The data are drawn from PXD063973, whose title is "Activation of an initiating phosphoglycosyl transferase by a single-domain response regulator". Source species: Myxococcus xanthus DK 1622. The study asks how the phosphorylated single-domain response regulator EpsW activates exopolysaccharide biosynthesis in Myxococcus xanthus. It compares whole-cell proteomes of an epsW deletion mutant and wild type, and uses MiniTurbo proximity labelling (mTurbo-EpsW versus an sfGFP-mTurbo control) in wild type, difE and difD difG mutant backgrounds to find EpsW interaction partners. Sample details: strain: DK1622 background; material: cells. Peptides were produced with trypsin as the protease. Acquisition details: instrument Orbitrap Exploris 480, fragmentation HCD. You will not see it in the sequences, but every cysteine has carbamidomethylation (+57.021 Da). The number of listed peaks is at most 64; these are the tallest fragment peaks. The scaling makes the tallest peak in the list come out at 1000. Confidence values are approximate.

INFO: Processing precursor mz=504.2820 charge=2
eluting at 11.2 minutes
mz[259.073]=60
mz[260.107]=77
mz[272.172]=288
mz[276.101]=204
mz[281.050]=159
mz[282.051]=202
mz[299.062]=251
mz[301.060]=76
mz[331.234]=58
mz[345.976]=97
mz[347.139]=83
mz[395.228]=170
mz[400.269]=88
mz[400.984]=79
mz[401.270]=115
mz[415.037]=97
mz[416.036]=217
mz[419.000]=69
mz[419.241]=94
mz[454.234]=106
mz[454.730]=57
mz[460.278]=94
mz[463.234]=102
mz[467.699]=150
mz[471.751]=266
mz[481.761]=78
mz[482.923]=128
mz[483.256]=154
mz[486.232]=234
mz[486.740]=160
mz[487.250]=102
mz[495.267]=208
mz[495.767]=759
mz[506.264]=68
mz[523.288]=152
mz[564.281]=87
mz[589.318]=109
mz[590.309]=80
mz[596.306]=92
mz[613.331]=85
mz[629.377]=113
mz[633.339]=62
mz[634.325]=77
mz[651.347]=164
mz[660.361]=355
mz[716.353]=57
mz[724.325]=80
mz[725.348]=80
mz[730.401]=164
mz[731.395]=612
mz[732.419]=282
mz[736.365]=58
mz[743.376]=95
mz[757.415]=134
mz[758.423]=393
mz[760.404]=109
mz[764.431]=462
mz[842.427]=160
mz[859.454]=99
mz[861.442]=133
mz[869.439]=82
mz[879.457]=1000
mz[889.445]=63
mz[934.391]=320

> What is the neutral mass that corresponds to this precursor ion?
1006.549 Da; that is (m/z − 1.00728) times 2.

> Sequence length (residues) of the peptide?
It has 8 residues.

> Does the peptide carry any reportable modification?
No, none to report.

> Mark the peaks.
y3 +FTK (395.228), y4 +Q (523.288), y5 +Q (651.347), y6 +L (764.431), y7 +D (879.457), b5 (613.331), b6 +F (760.404), b7 +T (861.442), y4-NH3 (506.264), y5-H2O (633.339), y5-NH3 (634.325), b5-NH3 (596.306), b6-NH3 (743.376), precursor-NH3 2+ (495.767)

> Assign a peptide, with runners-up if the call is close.
KDLQQFTK (high)

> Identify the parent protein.
Small ribosomal subunit protein uS3 (rpsC, Q1D769), residues 88 to 95.

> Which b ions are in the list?
b5, b6 and b7.